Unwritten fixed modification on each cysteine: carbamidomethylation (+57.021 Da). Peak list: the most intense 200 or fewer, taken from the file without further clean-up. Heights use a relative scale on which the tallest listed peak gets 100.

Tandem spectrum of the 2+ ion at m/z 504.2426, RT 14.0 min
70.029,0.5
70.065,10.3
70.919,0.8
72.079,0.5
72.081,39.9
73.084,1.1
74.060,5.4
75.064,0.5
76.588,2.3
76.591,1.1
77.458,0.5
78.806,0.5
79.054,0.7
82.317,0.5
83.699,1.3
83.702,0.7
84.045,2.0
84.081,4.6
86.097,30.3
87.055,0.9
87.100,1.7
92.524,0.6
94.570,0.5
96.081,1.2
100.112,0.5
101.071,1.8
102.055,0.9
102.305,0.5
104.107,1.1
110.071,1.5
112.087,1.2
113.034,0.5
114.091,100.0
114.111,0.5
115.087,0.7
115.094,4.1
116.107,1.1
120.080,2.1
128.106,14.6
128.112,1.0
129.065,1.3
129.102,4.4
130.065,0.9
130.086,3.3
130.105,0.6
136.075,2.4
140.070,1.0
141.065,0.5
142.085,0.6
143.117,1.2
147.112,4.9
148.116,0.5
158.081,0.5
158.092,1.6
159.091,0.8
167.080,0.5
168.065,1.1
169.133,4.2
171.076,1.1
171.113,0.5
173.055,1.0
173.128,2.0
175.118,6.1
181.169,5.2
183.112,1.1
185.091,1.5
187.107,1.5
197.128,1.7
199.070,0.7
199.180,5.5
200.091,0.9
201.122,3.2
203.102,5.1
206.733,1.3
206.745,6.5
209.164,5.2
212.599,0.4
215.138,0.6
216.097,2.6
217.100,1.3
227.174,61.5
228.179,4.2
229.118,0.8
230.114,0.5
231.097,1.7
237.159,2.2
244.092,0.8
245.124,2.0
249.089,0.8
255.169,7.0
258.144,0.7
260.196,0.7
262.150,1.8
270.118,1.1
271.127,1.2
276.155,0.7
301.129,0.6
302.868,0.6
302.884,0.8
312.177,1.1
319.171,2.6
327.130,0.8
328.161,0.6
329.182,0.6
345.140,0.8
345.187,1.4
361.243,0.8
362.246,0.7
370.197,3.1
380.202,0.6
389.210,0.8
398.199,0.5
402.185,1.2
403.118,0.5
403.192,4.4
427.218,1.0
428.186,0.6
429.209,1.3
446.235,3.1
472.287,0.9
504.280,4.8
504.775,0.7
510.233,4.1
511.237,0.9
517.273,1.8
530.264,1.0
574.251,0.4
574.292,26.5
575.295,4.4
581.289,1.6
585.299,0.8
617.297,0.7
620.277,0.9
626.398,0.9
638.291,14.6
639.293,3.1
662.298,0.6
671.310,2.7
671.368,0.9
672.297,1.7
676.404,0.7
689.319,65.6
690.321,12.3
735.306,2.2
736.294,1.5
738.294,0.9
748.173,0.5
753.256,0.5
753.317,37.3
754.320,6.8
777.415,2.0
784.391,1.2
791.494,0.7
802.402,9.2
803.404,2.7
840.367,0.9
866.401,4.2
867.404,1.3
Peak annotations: 175.118: y1, 262.150: y2, 510.233: y4, 638.291: y6, 753.317: y7, 866.401: y8, 142.085: b1, 255.169: b2, 370.197: b3, 427.218: b4, 158.092: y1-17, 245.124: y2-17, 345.187: y3-64, 446.235: y4-64, 517.273: y5-64, 574.292: y6-64, 620.277: y6-18, 689.319: y7-64, 735.306: y7-18, 736.294: y7-17, 802.402: y8-64, 237.159: b2-18, 581.289: b6-18, 114.091: a1, 227.174: a2, 101.071: internal GA-28, 129.065: internal GA, 173.055: internal DG, 201.122: internal ID-28, 229.118: internal ID, 230.114: internal GAT, 244.092: internal DGA, 249.089: internal TM[+15.9949], 345.140: internal DGAT, 72.081: immonium V, 74.060: immonium T, 86.097: immonium L/I, 112.087: immonium R-17, 73.084: immonium V+i, 75.064: immonium T+i, 87.100: immonium L/I+i, 115.094: a1+i, 228.179: a2+i, 511.237: y4+i, 575.295: y6-64+i, 639.293: y6+i, 690.321: y7-64+i, 754.320: y7+i, 803.404: y8-64+i, 867.404: y8+i
Best candidate: [+42.0106]-VIDGATM[+15.9949]SR
Match confidence: very likely, 85%
Other possibilities: something else, long shot, 15%
Modified residues: acetylation on the N-terminus and oxidation on M7
Monoisotopic mass: 1006.4753 Da
Intensity explained: 74%
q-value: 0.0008
From protein: Lipoamide acyltransferase component of branched-chain alpha-keto acid dehydrogenase complex, mitochondrial (Dbt, P53395)
Protein positions: 454-462
Protein's organism: Mus musculus
Observed mass: 1006.471 Da

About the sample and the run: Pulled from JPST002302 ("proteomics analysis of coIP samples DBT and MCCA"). Source species: Mus musculus. Sample conditions: treatment: anti-DBT antibody pull-down. Protease for the digest: trypsin. Acquired on Q Exactive with HCD.